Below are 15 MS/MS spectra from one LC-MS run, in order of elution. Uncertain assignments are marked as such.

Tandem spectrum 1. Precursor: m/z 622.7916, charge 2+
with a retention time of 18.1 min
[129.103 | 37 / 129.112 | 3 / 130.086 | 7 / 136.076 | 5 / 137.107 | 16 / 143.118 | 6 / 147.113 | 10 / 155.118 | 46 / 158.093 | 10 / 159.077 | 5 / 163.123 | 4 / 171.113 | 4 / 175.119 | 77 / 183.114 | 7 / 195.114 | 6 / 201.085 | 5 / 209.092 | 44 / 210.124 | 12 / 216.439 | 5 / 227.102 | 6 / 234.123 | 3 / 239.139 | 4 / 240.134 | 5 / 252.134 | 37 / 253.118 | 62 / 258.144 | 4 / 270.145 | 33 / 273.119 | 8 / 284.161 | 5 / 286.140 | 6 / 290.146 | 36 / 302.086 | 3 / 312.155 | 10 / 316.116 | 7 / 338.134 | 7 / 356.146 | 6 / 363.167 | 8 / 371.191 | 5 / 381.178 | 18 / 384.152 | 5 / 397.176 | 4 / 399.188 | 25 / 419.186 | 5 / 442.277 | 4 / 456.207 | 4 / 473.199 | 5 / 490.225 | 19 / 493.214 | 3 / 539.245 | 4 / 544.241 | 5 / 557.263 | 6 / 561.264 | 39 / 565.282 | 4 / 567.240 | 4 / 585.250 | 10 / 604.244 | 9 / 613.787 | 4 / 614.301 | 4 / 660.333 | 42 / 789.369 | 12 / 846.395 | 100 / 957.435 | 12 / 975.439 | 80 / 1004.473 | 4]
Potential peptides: {"(+26)-DKEGEVAAEDR": "85%"}
From protein: Trigger factor (tig, B4EU52)
Species: Proteus mirabilis
Precursor neutral mass: 1243.569 Da
Stretches of unproven order: D1-K2
Fragment assignments:
ion	m/z
y1	175.12
y2	290.15
y3	419.19
y4	490.23
y5	561.26
y6	660.33
y7	789.37
y8	846.40
y9	975.44
b2	270.15
b3	399.19
b4	456.21
b5	585.25
y1-NH3	158.09
y2-NH3	273.12
y4-NH3	473.20
y5-NH3	544.24
y9-H2O	957.44
b2-H2O	252.13
b2-NH3	253.12
b3-H2O	381.18
b5-H2O	567.24
a3	371.19
precursor-H2O²⁺	613.79
int VA-CO	143.12
int VA	171.11
int KE-H2O	240.13
int KE	258.14
int GEV	286.14
int EGE	316.12
imm(R)	129.11

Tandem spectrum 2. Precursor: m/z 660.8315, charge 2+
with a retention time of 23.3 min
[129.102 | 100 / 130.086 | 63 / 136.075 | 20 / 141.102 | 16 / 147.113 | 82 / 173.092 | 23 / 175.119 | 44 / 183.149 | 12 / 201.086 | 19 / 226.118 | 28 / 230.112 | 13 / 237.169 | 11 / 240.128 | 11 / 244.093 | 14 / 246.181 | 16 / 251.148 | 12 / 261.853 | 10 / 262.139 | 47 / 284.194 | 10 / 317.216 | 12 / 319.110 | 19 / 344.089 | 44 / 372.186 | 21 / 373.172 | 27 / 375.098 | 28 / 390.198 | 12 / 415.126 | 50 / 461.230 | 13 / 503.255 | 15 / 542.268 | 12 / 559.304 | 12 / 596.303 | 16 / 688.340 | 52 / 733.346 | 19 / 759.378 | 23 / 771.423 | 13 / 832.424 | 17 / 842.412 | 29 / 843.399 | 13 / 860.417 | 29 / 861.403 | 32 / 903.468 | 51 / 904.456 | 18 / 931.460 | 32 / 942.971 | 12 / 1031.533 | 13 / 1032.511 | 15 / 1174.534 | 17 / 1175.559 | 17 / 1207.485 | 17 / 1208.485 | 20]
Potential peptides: {"(+26)-RVYGGEATAQDK": "70%"}
Precursor neutral mass: 1319.648 Da
Fragment assignments:
ion	m/z
y1	147.11
y2	262.14
y3	390.20
y4	461.23
b5	559.30
b6	688.34
b7	759.38
b8	860.42
b9	931.46
b11	1174.53
y1-H2O	129.10
y1-NH3	130.09
y3-H2O	372.19
y3-NH3	373.17
b5-NH3	542.27
b8-H2O	842.41
b8-NH3	843.40
a8	832.42
a9	903.47
int GGE	244.09
imm(Y)	136.08

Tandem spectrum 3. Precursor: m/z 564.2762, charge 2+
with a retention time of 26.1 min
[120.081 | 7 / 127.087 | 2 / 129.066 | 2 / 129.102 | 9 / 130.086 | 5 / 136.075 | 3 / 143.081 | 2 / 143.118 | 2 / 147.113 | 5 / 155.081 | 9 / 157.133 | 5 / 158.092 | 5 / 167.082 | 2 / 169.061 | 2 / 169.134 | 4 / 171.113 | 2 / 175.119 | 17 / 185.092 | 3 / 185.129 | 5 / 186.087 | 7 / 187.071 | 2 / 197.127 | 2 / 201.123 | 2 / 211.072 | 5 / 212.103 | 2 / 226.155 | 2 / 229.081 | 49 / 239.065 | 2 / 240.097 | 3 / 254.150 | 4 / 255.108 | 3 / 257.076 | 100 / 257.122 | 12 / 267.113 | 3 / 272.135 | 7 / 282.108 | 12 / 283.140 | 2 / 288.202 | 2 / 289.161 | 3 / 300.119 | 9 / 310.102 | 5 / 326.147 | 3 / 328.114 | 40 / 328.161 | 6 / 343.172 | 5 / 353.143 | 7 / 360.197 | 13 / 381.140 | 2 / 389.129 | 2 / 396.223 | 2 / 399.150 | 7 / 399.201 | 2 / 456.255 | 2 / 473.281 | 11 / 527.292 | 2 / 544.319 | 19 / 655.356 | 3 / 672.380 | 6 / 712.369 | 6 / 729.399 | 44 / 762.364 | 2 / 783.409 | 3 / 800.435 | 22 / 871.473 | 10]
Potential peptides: {"(+26)-DDAAGQAIANR": "85%"}
Precursor neutral mass: 1126.538 Da
Stretches of unproven order: D1-D2
Fragment assignments:
ion	m/z
y1	175.12
y2	289.16
y3	360.20
y4	473.28
y5	544.32
y6	672.38
y7	729.40
y8	800.44
y9	871.47
b2	257.08
b3	328.11
b4	399.15
y1-NH3	158.09
y2-NH3	272.14
y3-NH3	343.17
y4-NH3	456.26
y5-NH3	527.29
y6-NH3	655.36
y7-NH3	712.37
y8-NH3	783.41
b2-H2O	239.07
b3-H2O	310.10
b4-H2O	381.14
a2	229.08
a3	300.12
int AG	129.07
int AA	143.08
int AI-CO	157.13
int AI	185.13
int GQ	186.09
int DA	187.07
int AGQ	257.12
int AAGQ	328.16

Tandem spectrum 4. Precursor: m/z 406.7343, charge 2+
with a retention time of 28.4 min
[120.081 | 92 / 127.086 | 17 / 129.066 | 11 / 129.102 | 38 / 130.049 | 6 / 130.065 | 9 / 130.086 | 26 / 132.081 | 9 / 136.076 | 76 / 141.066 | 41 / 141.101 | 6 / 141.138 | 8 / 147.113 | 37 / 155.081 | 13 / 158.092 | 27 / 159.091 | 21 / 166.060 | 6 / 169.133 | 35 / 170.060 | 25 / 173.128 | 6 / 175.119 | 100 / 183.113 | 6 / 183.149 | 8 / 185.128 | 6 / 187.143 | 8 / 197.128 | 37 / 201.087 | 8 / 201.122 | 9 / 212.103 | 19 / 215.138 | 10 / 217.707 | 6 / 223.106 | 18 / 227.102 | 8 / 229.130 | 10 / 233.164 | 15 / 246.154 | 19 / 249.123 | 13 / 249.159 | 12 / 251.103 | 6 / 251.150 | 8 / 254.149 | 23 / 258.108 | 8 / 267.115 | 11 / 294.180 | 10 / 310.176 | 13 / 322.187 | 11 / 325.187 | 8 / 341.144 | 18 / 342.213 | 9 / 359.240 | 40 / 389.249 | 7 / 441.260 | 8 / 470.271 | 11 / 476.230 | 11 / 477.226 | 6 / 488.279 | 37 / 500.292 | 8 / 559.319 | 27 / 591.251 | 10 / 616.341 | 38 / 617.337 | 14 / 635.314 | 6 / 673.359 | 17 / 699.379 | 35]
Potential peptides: {"(+26)-LGGAEIAR": "90%"}
From protein: Small ribosomal subunit protein uS3 (rpsC, B4F1J0)
Species: Proteus mirabilis
Precursor neutral mass: 811.454 Da
Stretches of unproven order: none
Fragment assignments:
ion	m/z
y1	175.12
y2	246.15
y3	359.24
y4	488.28
y5	559.32
y6	616.34
y7	673.36
b2	197.13
b3	254.15
b4	325.19
y1-NH3	158.09
y2-NH3	229.13
y3-NH3	342.21
y4-H2O	470.27
a2	169.13
int GAE	258.11

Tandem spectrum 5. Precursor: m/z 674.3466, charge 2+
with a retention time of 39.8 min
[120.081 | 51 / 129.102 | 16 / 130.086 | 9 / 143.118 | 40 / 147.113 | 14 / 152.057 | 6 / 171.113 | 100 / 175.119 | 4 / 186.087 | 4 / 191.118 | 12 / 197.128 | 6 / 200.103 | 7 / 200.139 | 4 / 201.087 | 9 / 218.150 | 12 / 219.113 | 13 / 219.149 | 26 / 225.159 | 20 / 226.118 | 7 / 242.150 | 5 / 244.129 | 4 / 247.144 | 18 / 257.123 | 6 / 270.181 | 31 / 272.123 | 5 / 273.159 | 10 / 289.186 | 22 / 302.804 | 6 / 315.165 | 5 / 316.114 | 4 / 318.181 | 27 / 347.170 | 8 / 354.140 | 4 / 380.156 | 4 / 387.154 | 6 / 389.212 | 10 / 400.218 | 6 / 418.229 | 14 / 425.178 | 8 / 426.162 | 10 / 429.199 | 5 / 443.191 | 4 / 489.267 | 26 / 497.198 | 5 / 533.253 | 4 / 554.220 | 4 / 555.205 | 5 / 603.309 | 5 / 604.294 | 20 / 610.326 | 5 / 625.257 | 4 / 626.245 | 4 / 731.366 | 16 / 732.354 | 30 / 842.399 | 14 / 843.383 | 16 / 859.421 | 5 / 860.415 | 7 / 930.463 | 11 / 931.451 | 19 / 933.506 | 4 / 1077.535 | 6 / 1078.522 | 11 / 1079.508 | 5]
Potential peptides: {"VAVFAQGAN(deam)AEAAK": "95%"}
Chemical formula: C59H94N16O20
From protein: Large ribosomal subunit protein uL1 (rplA, B4EYV2)
Species: Proteus mirabilis
Precursor neutral mass: 1346.679 Da
Stretches of unproven order: V1-A2, G7-A8
Fragment assignments:
ion	m/z
y1	147.11
y2	218.15
y3	289.19
y4	418.23
y5	489.27
y6	604.29
y8	732.35
y9	860.42
y10	931.45
y11	1078.52
b2	171.11
b3	270.18
b10	930.46
y1-H2O	129.10
y1-NH3	130.09
y2-H2O	200.14
y4-H2O	400.22
y9-NH3	843.38
b9-NH3	842.40
a2	143.12
int QG	186.09
int FA-CO	191.12
int AQ	200.10
int AE	201.09
int FA	219.11
int VF-CO	219.15
int VF	247.14
int AQG	257.12
int AEA	272.12
int N(deam)AE	316.11
int AVF	318.18
int FAQ	347.17
int AN(deam)AE	387.15
imm(F)	120.08

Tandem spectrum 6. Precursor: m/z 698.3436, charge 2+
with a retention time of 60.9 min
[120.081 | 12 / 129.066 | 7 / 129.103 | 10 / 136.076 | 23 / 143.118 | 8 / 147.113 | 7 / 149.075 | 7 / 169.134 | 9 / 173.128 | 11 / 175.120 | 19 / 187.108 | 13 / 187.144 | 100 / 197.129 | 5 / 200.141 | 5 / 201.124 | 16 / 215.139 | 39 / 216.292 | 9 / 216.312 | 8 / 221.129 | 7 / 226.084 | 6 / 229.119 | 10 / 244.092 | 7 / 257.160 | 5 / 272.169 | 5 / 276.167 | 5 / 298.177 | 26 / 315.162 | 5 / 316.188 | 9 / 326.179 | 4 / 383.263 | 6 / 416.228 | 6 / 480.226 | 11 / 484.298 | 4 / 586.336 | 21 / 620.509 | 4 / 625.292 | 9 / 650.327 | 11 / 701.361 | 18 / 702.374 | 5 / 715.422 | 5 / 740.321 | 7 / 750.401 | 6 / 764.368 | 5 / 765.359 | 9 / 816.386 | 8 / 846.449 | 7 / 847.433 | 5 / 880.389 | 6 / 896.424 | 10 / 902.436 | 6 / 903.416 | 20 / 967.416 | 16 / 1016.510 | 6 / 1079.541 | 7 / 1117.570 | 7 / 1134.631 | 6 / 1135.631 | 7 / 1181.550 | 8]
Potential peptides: {"TLTISDN(deam)GIGM(ox)TR": "98%"}
Chemical formula: C56H98N16O23S
From protein: Chaperone protein HtpG (htpG, B4F1Q3)
Species: Proteus mirabilis
Precursor neutral mass: 1394.673 Da
Stretches of unproven order: T1-L2, G8-I9, G10-M11
Fragment assignments:
ion	m/z
y1	175.12
y2	276.17
y4	480.23
y6	650.33
y7	765.36
y8	880.39
y9	967.42
y11	1181.55
b2	215.14
b3	316.19
y4-CH4SO	416.23
y6-CH4SO	586.34
y7-CH4SO	701.36
y8-CH4SO	816.39
y9-CH4SO	903.42
y10-CH4SO	1016.51
b2-H2O	197.13
b3-H2O	298.18
a2	187.14
int IS-CO	173.13
int IS	201.12

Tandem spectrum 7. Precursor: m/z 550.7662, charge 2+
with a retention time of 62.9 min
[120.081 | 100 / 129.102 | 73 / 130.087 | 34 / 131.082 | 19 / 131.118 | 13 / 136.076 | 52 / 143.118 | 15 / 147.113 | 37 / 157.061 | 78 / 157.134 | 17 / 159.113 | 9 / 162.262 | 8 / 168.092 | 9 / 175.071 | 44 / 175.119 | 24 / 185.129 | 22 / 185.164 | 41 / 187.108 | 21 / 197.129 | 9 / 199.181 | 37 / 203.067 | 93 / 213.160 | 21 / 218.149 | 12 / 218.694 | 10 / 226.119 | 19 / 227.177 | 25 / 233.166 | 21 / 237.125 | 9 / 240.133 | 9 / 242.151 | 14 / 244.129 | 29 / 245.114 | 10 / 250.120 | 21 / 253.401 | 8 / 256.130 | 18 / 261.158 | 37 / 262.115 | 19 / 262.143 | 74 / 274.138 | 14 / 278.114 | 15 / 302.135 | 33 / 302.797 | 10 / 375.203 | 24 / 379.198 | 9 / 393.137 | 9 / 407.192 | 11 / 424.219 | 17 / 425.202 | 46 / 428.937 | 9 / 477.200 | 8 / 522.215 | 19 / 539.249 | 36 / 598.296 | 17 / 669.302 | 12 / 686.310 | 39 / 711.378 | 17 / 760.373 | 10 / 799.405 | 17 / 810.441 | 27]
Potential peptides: {"SDVLFN(deam)YNK": "65%", "SDVLFNYN(deam)K": "35%"}
The doubt is over which residue is modified.
From protein: Outer membrane protein A (ompA, B4EVD6)
Species: Proteus mirabilis
Precursor neutral mass: 1099.518 Da
Fragment assignments for the first candidate:
ion	m/z
y1	147.11
y2	261.16
y3	424.22
y4	539.25
y5	686.31
y6	799.41
b2	203.07
b3	302.14
y1-H2O	129.10
y1-NH3	130.09
y2-NH3	244.13
y3-NH3	407.19
y4-NH3	522.22
a2	175.07
a3	274.14
int VL-CO	185.16
int VL	213.16
int YN-CO	250.12
int YN	278.11
imm(F)	120.08
imm(Y)	136.08

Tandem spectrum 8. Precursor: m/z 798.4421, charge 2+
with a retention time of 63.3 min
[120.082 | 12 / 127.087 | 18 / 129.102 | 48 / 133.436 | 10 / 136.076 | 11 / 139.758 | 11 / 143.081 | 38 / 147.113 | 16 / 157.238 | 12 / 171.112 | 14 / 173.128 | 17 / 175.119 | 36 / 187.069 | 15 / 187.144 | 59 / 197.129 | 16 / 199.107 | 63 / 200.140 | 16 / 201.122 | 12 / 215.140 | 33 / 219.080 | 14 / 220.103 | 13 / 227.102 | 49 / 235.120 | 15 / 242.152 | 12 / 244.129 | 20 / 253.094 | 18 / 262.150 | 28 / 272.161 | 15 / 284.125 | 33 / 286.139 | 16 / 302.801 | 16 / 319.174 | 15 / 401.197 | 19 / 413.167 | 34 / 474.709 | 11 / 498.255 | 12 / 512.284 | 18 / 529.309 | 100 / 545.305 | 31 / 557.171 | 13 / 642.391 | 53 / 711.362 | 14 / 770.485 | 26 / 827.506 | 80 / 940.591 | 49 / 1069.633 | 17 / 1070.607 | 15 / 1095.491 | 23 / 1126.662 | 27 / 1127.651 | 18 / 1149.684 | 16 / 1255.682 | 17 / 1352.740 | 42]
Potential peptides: {"AATPEGELGKLPLGSR": "99%"}
Chemical formula: C69H118N20O23
From protein: Phosphoenolpyruvate carboxylase (ppc, B4F183)
Species: Proteus mirabilis
Precursor neutral mass: 1594.870 Da
Stretches of unproven order: P12-L13
Fragment assignments:
ion	m/z
y1	175.12
y2	262.15
y3	319.17
y5	529.31
y6	642.39
y7	770.49
y8	827.51
y9	940.59
y10	1069.63
y11	1126.66
y12	1255.68
y13	1352.74
b2	143.08
b3	244.13
y5-NH3	512.28
int LG	171.11
int EG	187.07
int TP	199.11
int PE	227.10
int PEG	284.13
int PEGE	413.17

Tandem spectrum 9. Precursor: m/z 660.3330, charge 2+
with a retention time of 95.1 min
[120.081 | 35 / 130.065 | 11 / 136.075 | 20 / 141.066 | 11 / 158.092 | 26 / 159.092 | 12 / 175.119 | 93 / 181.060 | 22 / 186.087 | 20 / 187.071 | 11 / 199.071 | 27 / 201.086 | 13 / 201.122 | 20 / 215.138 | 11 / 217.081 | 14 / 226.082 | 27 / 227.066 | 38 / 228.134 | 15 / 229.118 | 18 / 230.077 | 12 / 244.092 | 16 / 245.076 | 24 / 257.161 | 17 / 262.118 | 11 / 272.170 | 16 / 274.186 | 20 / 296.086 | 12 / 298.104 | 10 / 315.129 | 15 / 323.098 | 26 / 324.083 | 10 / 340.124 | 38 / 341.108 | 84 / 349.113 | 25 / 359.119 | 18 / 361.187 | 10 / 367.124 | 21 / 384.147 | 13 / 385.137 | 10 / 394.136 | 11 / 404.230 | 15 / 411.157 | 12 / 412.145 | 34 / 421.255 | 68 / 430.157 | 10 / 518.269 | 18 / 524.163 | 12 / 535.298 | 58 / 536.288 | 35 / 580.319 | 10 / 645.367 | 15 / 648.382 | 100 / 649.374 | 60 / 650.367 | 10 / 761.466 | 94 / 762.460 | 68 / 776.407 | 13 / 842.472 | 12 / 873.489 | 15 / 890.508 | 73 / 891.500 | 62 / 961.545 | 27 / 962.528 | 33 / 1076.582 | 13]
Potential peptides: {"ENN(deam)AEIINFVR": "90%", "EN(deam)NAEIINFVR": "5%"}
The doubt is over which residue is modified.
Chemical formula: C57H90N16O20
From protein: Elongation factor Ts (tsf, B4F2D2)
Species: Proteus mirabilis
Precursor neutral mass: 1318.651 Da
Stretches of unproven order: E1-N2
Fragment assignments for the first candidate:
ion	m/z
y1	175.12
y2	274.19
y3	421.26
y4	535.30
y5	648.38
y6	761.47
y7	890.51
y8	961.55
b2	244.09
b3	359.12
b4	430.16
y1-NH3	158.09
y2-NH3	257.16
y3-NH3	404.23
y4-NH3	518.27
y7-NH3	873.49
b2-H2O	226.08
b2-NH3	227.07
b3-H2O	341.11
b4-H2O	412.15
int N(deam)A	187.07
int AE	201.09
int IN	228.13
int NN(deam)	230.08
int NF	262.12
int NFV	361.19
imm(F)	120.08

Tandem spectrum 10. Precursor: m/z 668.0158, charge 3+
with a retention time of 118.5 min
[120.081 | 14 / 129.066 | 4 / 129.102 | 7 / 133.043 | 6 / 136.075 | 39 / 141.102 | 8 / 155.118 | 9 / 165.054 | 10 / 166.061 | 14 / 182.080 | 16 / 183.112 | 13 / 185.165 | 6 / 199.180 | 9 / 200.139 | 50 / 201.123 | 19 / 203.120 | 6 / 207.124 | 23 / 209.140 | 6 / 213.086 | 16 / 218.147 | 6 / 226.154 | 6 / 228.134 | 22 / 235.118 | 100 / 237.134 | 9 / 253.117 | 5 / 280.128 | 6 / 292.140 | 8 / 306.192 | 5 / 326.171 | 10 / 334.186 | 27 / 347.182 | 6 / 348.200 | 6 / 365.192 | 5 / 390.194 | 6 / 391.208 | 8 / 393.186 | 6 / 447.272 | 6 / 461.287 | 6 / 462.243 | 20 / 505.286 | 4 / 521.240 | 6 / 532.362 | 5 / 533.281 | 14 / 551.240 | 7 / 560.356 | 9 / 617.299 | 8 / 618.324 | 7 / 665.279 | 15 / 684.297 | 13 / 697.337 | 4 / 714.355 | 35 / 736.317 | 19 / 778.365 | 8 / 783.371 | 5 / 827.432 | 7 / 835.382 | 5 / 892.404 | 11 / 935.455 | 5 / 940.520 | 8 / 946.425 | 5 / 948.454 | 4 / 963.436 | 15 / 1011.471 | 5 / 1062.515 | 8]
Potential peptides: no reliable match
Precursor neutral mass: 2001.026 Da

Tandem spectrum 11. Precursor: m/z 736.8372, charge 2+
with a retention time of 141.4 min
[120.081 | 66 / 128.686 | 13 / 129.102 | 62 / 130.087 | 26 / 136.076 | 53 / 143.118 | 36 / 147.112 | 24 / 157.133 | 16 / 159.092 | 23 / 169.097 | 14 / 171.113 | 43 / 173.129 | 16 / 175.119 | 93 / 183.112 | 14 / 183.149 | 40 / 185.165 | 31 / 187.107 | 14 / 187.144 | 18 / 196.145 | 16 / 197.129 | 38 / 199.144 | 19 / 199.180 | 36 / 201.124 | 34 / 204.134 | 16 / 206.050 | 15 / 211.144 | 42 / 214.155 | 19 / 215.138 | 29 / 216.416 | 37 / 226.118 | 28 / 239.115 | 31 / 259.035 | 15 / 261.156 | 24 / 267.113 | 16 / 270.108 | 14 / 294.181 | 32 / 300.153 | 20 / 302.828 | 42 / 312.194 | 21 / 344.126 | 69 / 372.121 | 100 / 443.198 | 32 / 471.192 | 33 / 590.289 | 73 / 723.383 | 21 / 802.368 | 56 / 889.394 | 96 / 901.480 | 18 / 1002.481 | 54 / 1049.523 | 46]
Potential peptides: {"C(pyrocam)DIVISPDMHFR": "75%"}
Precursor neutral mass: 1471.660 Da
Fragment assignments:
ion	m/z
y1	175.12
y4	590.29
y6	802.37
y7	889.39
y8	1002.48
b2	259.04
b3	372.12
b4	471.19
a3	344.13
a4	443.20
imm(F)	120.08

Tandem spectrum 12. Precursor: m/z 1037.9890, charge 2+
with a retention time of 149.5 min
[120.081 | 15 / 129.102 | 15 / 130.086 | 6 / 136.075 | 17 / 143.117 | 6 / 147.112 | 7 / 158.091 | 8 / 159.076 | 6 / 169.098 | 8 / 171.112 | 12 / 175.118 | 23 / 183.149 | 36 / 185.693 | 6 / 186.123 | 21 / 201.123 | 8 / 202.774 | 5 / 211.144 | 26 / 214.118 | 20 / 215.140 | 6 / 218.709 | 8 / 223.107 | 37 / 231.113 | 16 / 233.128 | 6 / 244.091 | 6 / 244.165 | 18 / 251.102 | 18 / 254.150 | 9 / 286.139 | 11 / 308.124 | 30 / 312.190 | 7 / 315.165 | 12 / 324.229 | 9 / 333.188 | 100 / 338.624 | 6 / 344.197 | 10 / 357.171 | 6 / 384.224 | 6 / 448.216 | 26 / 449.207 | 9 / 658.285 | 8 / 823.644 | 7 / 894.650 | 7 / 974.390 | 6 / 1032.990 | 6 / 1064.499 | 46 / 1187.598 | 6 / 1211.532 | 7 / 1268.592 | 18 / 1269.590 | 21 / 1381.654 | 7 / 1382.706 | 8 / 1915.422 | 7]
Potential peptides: {"SYGLDGTLGFPINEYN(deam)SAR": "90%"}
Chemical formula: C92H135N23O32
From protein: Outer membrane protein assembly factor BamA (yaeT, B4F262)
Species: Proteus mirabilis
Precursor neutral mass: 2073.963 Da
Stretches of unproven order: S1-Y2, L4-L8, G9-F10, P11-Y15, S17-A18
Fragment assignments:
ion	m/z
y1	175.12
y3	333.19
y4	448.22
y9	1064.50
y11	1268.59
b2	251.10
b3	308.12
y1-NH3	158.09
a2	223.11
int GL-CO	143.12
int GT	159.08
int GL	171.11
int PI-CO	183.15
int PI	211.14
int TL	215.14
int NE	244.09
int GLD	286.14
imm(F)	120.08
imm(Y)	136.08
y11+i	1269.59

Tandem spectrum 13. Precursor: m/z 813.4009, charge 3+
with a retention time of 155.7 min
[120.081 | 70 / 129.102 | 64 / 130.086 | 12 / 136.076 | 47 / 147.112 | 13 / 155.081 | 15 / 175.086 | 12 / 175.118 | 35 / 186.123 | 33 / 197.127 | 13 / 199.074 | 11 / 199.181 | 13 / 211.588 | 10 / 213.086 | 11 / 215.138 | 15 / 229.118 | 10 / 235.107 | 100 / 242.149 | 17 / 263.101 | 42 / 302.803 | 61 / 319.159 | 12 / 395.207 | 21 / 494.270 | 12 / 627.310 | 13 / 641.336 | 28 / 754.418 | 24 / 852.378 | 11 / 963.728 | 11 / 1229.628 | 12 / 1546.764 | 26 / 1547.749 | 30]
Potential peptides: {"DFLQSDGKPGYFAQELFVYGR at M+1": "90%"}
Chemical formula: C114H161N27O33
From protein: Formamidopyrimidine-DNA glycosylase (mutM, B4F0X6)
Species: Proteus mirabilis
Precursor neutral mass: 2437.181 Da (M+1 peak)
Stretches of unproven order: D1-F2, L3-K8, P9-Y11, F12-E15, V18-G20
Fragment assignments:
ion	m/z
y1	175.12
y4	494.27
y5	641.34
y6	754.42
y10	1229.63
y13	1546.76
b2	263.10
a2	235.11
int PG	155.08
int GK	186.12
int LQ	242.15
imm(F)	120.08
imm(Y)	136.08

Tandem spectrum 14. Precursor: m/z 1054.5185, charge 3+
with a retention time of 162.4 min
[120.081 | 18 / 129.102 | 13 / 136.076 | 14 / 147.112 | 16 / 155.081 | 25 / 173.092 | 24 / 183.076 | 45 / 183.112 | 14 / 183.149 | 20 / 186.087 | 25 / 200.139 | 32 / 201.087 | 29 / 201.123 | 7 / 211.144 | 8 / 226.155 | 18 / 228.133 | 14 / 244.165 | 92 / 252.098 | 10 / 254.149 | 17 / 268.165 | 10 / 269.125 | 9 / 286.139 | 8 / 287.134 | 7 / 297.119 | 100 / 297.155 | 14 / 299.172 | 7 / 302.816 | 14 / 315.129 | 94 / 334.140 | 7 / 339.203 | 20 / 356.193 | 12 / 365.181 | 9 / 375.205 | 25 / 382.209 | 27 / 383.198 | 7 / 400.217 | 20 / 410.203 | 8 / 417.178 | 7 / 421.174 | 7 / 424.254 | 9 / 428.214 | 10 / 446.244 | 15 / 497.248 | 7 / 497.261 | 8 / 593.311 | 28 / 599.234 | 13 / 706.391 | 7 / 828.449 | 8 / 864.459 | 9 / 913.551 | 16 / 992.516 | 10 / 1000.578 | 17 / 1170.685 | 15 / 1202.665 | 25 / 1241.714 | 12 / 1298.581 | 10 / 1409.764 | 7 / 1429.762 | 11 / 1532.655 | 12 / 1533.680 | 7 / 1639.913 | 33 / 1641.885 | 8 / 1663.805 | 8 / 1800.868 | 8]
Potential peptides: {"EANISFGEVESVVHSSATDPIQSAIFAMPK": "90%"}
Chemical formula: C139H217N35O47S
From protein: Periplasmic chaperone PpiD (ppiD, B4EU57)
Species: Proteus mirabilis
Precursor neutral mass: 3160.534 Da
Stretches of unproven order: E1-A2, S5-V13, S15-D19, P20-I21, S23-A24
Fragment assignments:
ion	m/z
y1	147.11
y2	244.17
y3	375.21
y4	446.24
y5	593.31
y5²⁺	297.16
y6	706.39
y8	864.46
y9	992.52
y11	1202.67
y16	1663.81
y17	1800.87
b2	201.09
b3	315.13
b4	428.21
y1-H2O	129.10
y2-H2O	226.16
b2-H2O	183.08
b3-H2O	297.12
b4-H2O	410.20
a2	173.09
a3	287.13
a4	400.22
int IS-H2O	183.11
int PI-CO	183.15
int AN	186.09
int NI-CO	200.14
int IS	201.12
int PI	211.14
int NI	228.13
int GEV	286.14
int ANI	299.17
int FGE	334.14
int PIQ	339.20
int SFGE	421.17
imm(F)	120.08

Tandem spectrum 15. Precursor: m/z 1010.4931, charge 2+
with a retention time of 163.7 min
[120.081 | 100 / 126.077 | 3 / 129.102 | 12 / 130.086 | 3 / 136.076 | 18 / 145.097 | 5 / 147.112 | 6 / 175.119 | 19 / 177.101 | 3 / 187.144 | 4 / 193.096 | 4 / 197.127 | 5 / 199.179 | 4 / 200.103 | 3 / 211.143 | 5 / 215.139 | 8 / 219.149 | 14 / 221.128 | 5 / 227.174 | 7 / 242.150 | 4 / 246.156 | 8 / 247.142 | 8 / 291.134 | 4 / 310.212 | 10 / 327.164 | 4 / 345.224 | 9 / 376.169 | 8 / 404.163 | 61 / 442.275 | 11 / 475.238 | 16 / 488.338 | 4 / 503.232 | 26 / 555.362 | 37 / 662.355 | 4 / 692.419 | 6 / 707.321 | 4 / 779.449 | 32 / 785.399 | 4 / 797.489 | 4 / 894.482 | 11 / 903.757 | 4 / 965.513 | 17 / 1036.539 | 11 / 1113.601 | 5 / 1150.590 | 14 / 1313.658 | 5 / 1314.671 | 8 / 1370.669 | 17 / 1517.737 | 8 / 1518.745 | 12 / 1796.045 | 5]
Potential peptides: {"C(pyrocam)LFVFGYNAADSHPIVAR": "70%"}
Precursor neutral mass: 2018.972 Da
Fragment assignments:
ion	m/z
y1	175.12
y2	246.16
y3	345.22
y5	555.36
y6	692.42
y7	779.45
y8	894.48
y9	965.51
y10	1036.54
y11	1150.59
y12	1313.66
y13	1370.67
y14	1517.74
b3	404.16
b4	503.23
b6	707.32
a3	376.17
a4	475.24
int PI	211.14
int FV-CO	219.15
int FV	247.14
int PIV	310.21
imm(F)	120.08
imm(Y)	136.08
y12+i	1314.67
y14+i	1518.75

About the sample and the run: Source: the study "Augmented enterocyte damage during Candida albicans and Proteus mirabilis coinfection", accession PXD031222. Species in the dataset: Candida albicans and Proteus mirabilis HI4320. Recorded for this sample: strain: HI4320; medium: KBM cell culture medium; treatment: none (unconditioned medium); time: 5 h. Enzymatic digestion was performed using trypsin. Data were collected on Q Exactive HF.